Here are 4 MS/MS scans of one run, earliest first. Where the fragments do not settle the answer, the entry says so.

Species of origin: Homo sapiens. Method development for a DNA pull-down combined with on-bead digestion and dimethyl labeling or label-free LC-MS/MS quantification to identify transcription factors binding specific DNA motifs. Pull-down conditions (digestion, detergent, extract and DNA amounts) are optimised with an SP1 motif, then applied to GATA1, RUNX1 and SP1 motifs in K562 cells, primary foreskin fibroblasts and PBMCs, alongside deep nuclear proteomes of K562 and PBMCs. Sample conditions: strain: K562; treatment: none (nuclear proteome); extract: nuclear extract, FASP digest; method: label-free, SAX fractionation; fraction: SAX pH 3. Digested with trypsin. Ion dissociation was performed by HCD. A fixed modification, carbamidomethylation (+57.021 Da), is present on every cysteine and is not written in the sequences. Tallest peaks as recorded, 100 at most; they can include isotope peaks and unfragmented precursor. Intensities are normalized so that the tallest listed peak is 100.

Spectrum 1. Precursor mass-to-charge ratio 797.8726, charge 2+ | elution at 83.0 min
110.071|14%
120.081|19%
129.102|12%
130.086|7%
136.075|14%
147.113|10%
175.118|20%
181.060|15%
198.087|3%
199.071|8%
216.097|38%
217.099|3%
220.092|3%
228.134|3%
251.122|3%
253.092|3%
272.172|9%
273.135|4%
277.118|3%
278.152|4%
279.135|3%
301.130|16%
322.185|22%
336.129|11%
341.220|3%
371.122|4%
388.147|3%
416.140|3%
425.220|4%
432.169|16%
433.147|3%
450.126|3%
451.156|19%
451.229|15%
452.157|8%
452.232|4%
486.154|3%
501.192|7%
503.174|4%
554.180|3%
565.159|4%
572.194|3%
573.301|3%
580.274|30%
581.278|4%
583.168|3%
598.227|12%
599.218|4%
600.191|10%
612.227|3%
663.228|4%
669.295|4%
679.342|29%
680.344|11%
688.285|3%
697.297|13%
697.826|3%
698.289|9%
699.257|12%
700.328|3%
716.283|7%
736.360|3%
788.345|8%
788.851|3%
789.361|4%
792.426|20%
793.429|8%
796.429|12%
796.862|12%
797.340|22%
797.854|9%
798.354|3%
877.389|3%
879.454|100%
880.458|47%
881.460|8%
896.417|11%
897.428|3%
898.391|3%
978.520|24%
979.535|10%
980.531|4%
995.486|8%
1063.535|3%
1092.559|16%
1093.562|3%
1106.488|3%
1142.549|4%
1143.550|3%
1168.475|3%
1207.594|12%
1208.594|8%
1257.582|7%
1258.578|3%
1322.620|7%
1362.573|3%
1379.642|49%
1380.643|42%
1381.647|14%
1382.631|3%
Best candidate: SQGDN(deam)NVSLVEEFR, almost certain, 99%
Calculated mass: 1593.7271 Da; Precursor mass error: +2.2 ppm; Share of listed intensity explained: 60%; Neutral mass: 1593.731 Da
Labelled peaks: 120.081 = imm F, 175.118 = y1+, 198.087 = b2-H2O+, 199.071 = b2-NH3+, 216.097 = b2+, 217.099 = b2+ isotope, 277.118 = int. EF, 322.185 = y2+, 371.122 = b4-NH3+, 388.147 = b4+, 416.140 = int. QGDN(deam), 451.229 = y3+, 452.232 = y3+ isotope, 503.174 = b5+, 580.274 = y4+, 581.278 = y4+ isotope, 600.191 = b6-NH3+, 679.342 = y5+, 680.344 = y5+ isotope, 688.285 = a7+, 699.257 = b7-NH3+, 716.283 = b7+, 789.361 = parent-NH3++, 792.426 = y6+, 793.429 = y6+ isotope, 879.454 = y7+, 880.458 = y7+ isotope, 881.460 = y7+ 2nd isotope, 898.391 = b9-H2O+, 978.520 = y8+, 1092.559 = y9+, 1093.562 = y9+ isotope, 1207.594 = y10+, 1208.594 = y10+ isotope, 1322.620 = y11+, 1379.642 = y12+, 1380.643 = y12+ isotope, 1381.647 = y12+ 2nd isotope

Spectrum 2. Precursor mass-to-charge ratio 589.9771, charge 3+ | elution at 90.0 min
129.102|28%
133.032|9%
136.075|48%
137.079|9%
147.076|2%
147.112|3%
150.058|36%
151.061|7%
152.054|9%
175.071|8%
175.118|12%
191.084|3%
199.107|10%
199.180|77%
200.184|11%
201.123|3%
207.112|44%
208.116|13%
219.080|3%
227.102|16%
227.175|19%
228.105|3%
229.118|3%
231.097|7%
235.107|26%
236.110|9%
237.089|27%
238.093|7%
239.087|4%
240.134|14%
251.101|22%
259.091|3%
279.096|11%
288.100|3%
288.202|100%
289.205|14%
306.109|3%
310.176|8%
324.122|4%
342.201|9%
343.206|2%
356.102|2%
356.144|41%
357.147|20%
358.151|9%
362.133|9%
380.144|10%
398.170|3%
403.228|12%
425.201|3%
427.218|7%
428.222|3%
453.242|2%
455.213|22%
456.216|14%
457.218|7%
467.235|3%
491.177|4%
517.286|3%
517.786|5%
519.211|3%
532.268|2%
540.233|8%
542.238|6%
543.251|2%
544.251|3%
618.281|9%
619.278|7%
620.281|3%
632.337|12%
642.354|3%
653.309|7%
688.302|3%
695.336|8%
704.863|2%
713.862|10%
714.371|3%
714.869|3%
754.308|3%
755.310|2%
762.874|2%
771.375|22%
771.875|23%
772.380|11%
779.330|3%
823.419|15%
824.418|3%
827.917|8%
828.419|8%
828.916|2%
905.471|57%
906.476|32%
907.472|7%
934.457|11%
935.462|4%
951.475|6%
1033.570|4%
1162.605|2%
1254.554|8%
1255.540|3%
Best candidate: LLDYTEKPLYEN(deam)LR, almost certain, 99%
Calculated mass: 1766.9091 Da; Precursor mass error: +0.2 ppm; Share of listed intensity explained: 51%; Neutral mass: 1766.909 Da
Labelled peaks: 136.075 = imm Y, 137.079 = imm Y isotope, 175.118 = y1+, 199.180 = a2+, 200.184 = a2+ isotope, 201.123 = int. LD-CO, 227.175 = b2+, 229.118 = int. LD, 231.097 = int. TE, 251.101 = int. DY-CO, 279.096 = int. DY, 288.202 = y2+, 289.205 = y2+ isotope, 342.201 = b3+, 343.206 = b3+ isotope, 362.133 = int. DYT-H2O, 380.144 = int. DYT, 403.228 = y3+, 453.242 = y7++, 517.286 = y8++, 532.268 = y4+, 632.337 = y10++, 695.336 = y5+, 704.863 = y11-H2O++, 713.862 = y11++, 771.375 = y12++, 771.875 = y12++ isotope, 772.380 = y12++ 2nd isotope, 827.917 = y13++, 828.419 = y13++ isotope, 828.916 = y13++ 2nd isotope, 905.471 = y7+, 906.476 = y7+ isotope, 907.472 = y7+ 2nd isotope, 1033.570 = y8+, 1162.605 = y9+

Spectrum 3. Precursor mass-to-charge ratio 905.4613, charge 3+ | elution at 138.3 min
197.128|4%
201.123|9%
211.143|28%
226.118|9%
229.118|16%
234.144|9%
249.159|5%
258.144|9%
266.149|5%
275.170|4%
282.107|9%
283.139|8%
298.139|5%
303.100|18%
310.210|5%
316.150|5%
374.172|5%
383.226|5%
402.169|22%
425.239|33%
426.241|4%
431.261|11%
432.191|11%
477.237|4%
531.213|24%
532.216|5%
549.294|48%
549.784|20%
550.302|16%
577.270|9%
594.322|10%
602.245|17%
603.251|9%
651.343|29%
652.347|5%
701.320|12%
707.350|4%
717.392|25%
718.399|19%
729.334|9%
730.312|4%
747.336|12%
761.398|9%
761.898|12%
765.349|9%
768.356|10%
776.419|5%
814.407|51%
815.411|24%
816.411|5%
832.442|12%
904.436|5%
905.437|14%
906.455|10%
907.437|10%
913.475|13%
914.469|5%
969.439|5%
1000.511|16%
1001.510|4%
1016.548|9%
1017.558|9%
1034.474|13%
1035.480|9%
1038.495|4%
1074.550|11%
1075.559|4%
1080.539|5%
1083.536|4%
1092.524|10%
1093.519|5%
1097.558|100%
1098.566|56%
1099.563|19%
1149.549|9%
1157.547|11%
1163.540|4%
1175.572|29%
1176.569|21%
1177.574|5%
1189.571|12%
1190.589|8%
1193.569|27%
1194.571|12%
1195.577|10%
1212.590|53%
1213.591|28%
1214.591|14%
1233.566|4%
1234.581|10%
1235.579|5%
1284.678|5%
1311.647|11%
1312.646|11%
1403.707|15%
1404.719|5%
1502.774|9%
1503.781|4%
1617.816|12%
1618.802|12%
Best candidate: IDSIPHLNN(deam)STPLVDPSVYGYGVQK, about even, 55%; alternatively IDSIPHLN(deam)NSTPLVDPSVYGYGVQK, about even, 40%
Neutral mass: 2713.362 Da
Labelled peaks (first sequence): 201.123 = a2+, 211.143 = int. IP, 229.118 = b2+, 258.144 = y2-NH3+, 275.170 = y2+, 298.139 = b3-H2O+, 310.210 = int. PLV, 316.150 = b3+, 425.239 = int. PLVD, 426.241 = int. PLVD isotope, 431.261 = y4+, 549.294 = y10++, 577.270 = int. PHLNN(deam), 594.322 = y5+, 651.343 = y6+, 652.347 = y6+ isotope, 761.398 = y14++, 761.898 = y14++ isotope, 776.419 = b7+, 814.407 = y7+, 815.411 = y7+ isotope, 816.411 = y7+ 2nd isotope, 913.475 = y8+, 1000.511 = y9+, 1001.510 = y9+ isotope, 1080.539 = y10-NH3+, 1092.524 = b10+, 1093.519 = b10+ isotope, 1097.558 = y10+, 1098.566 = y10+ isotope, 1099.563 = y10+ 2nd isotope, 1175.572 = b11-H2O+, 1176.569 = b11-H2O+ isotope, 1177.574 = b11-H2O+ 2nd isotope, 1193.569 = b11+, 1194.571 = b11+ isotope, 1195.577 = b11+ 2nd isotope, 1212.590 = y11+, 1213.591 = y11+ isotope, 1214.591 = y11+ 2nd isotope, 1311.647 = y12+, 1312.646 = y12+ isotope, 1403.707 = b13+, 1404.719 = b13+ isotope, 1502.774 = b14+, 1503.781 = b14+ isotope, 1617.816 = b15+

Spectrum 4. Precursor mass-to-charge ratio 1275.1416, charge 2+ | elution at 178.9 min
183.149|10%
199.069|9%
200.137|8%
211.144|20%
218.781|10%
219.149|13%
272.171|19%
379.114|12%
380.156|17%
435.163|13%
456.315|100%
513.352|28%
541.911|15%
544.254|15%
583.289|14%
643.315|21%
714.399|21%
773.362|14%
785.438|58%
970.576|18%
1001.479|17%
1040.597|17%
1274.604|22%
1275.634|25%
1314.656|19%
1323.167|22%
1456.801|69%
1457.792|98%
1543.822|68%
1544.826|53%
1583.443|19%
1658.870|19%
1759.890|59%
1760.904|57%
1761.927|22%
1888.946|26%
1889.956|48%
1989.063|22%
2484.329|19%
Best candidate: GQGATFVETDSPFTAAALAEEPLVK, highly likely, 90%
Calculated mass: 2548.2697 Da; Precursor mass error: -0.4 ppm; Share of listed intensity explained: 67%; Neutral mass: 2548.269 Da
Labelled peaks: 183.149 = int. PL-CO, 211.144 = int. PL, 456.315 = y4+, 544.254 = b6-H2O+, 643.315 = b7-H2O+, 714.399 = y6+, 785.438 = y7+, 1040.597 = y10+, 1456.801 = y14+, 1457.792 = y14+ isotope, 1543.822 = y15+, 1544.826 = y15+ isotope, 1658.870 = y16+, 1759.890 = y17+, 1760.904 = y17+ isotope, 1888.946 = y18+, 1889.956 = y18+ isotope